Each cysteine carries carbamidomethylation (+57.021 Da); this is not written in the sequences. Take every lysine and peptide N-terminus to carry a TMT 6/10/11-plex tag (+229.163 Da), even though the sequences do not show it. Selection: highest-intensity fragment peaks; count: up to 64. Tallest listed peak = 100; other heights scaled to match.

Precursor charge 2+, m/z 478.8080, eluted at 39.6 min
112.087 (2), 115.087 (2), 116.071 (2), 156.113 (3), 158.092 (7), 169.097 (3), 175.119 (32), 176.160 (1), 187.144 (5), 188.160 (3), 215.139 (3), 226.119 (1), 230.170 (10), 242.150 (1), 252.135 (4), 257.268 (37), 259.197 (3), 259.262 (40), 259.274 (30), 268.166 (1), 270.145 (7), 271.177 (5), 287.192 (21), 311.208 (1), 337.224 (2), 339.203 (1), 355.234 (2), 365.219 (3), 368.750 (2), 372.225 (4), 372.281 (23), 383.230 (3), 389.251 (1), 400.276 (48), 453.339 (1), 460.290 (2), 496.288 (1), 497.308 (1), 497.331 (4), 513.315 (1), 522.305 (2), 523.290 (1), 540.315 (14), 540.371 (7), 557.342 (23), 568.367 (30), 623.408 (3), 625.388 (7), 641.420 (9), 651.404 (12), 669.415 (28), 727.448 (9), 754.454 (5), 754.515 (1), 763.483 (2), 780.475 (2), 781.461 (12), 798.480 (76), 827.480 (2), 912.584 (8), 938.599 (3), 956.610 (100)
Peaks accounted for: {"y1 +R": 175.12, "y3 +TL": 389.25, "y4 +A": 460.29, "y5 +P": 557.34, "b1 +G": 287.19, "b2 +I": 400.28, "b3 +P": 497.33, "b4 +A": 568.37, "b5 +T": 669.42, "y1-NH3": 158.09, "y2-NH3": 271.18, "y3-NH3": 372.23, "y5-NH3": 540.32, "b5-H2O": 651.40, "a1": 259.20, "a2": 372.28, "a4": 540.37, "a5": 641.42, "p": 956.61, "internal PAT-H2O": 252.14, "internal PAT": 270.15, "internal IPAT": 383.23, "immonium R-NH3": 112.09, "cleaved tag": 230.17}
Ranking:
  GIPATLR [99%]
Modified residues: only the fixed ones
Calculated mass: 955.6018 Da
Share of listed intensity explained: 59%
Bonds covered: 6 of 6
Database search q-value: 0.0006
Taxon: Bacillus subtilis
Measured neutral mass: 955.601 Da

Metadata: Sample species: Bacillus subtilis PY79. Conditions of this sample: strain: PY79; material: mature spores; extract: high pH reversed-phase peptide fraction; fraction: 5. The peptides result from digestion with trypsin. MS instrument: Orbitrap Fusion.